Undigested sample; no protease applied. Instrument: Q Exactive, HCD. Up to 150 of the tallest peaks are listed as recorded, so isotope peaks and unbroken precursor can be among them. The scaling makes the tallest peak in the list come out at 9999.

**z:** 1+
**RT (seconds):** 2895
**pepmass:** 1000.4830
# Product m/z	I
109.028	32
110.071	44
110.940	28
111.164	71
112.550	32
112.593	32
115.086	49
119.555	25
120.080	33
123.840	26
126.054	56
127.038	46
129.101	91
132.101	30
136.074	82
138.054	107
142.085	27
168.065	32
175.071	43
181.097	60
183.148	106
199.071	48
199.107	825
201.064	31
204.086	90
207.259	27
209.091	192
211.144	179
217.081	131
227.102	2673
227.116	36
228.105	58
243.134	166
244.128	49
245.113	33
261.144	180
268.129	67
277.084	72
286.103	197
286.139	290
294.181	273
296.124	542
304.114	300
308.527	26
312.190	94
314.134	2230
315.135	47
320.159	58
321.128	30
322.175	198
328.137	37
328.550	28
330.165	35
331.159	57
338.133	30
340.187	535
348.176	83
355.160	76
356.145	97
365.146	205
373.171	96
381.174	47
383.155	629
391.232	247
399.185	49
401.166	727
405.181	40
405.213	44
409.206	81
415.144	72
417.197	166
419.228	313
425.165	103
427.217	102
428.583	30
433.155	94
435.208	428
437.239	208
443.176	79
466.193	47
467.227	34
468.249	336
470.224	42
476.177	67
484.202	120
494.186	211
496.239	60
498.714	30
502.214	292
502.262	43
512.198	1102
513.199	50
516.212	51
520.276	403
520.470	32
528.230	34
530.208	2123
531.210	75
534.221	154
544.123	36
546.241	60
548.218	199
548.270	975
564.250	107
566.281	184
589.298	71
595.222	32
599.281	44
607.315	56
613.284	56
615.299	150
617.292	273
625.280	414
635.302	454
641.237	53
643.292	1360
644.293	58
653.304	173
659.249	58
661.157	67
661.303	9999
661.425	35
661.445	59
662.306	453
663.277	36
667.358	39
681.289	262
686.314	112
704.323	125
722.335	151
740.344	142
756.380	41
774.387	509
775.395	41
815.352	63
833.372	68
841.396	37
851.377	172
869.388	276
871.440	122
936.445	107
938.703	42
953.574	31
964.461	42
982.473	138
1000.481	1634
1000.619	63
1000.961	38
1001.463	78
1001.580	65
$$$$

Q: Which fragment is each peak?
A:
- y1, 132.101
- int SS, 175.071
- int PI-28, 183.148
- int ES-18, 199.071
- a2, 199.107
- int PI, 211.144
- int ES, 217.081
- b2, 227.102
- b2 iso1, 228.105
- y2-18, 243.134
- y2, 261.144
- int ESS-18, 286.103
- int PES-18, 296.124
- int ESS, 304.114
- a3, 312.190
- int PES, 314.134
- int PES iso1, 315.135
- y3-18, 330.165
- b3, 340.187
- y3, 348.176
- int PESS, 401.166
- y4-18, 417.197
- b4-18, 419.228
- int IPES, 427.217
- int ESSE, 433.155
- y4, 435.208
- b4, 437.239
- int PESSE, 530.208
- int PESSE iso1, 531.210
- y5-18, 546.241
- b5-18, 548.270
- y5, 564.250
- b5, 566.281
- b6-18, 635.302
- y6-18, 643.292
- y6-18 iso1, 644.293
- y6, 661.303
- y6 iso1, 662.306
- b7-18, 722.335
- b7, 740.344
- y7-18, 756.380
- y7, 774.387
- y7 iso1, 775.395
- a8, 841.396
- b8-18, 851.377
- b8, 869.388
- y8, 871.440
- parent-18, 982.473
- parent, 1000.481

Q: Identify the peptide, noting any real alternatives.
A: EPIPESSEL, probability 0.99

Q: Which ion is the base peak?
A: m/z 661.303 represents y6, namely the last 6 residues (PESSEL), charge 1+.

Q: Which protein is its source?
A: Ubiquitin-protein ligase E3A (UBE3A, Q05086), residues 399 to 407.

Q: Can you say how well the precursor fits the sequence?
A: The calculated value is m/z 1000.4833, and the resulting error is -0.3 ppm.